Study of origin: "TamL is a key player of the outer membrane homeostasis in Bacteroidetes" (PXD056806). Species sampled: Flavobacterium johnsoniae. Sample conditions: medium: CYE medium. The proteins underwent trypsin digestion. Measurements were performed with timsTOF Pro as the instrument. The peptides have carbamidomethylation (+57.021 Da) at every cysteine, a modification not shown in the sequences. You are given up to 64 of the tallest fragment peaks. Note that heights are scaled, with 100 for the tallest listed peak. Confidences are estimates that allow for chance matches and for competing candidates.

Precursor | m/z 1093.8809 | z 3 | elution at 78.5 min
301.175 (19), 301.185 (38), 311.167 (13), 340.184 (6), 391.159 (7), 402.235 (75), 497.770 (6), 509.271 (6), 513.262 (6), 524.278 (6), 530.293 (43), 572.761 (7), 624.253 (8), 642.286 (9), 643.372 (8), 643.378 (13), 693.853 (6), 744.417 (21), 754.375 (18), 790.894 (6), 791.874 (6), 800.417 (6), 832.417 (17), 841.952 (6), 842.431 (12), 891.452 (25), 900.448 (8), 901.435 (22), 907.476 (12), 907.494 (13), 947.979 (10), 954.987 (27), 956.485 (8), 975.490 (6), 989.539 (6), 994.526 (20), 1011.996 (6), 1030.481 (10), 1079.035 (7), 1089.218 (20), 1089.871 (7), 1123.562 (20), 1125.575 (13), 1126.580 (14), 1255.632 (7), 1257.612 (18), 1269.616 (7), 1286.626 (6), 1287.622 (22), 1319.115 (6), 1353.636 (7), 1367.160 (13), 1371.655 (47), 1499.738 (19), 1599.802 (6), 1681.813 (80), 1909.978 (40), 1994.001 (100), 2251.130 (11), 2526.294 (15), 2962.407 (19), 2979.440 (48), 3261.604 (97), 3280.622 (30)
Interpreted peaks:
  301.185 y3 +PGK
  402.235 y4 +T
  530.293 y5 +Q
  643.378 y6 +L
  744.417 y7 +T
  907.494 y8 +Y
  994.526 y9 +S
  497.770 y9^2+
  1123.562 y10 +E
  1286.626 y11 +Y
  1499.738 y13 +NV
  954.987 y17^2+
  1011.996 y18^2+ +N
  1125.575 y20^2+ +NI
  754.375 b8
  901.435 b9 +F
  1030.481 b10 +E
  1257.612 b12 +NI
  1371.655 b13 +N
  1681.813 b16 +PNV
  1994.001 b19 +VNV
  2979.440 b27
  513.262 y5-17
  1269.616 y11-17
  790.894 y14-18^2+
  1353.636 b13-18
  2962.407 b27-17
  340.184 internal PEI
  391.159 internal FEN
Sequence: QATGGPEIFENINPNVVNVYESYTLQTPGK [99%]
PTMs: none | Error: +3.5 ppm | Explained intensity: 59% | Backbone bonds with an ion: 16 of 29 | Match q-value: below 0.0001 | Order not shown by the fragments: Q1-I8, N11-I12, P14-V16, N18-V19, P28-K30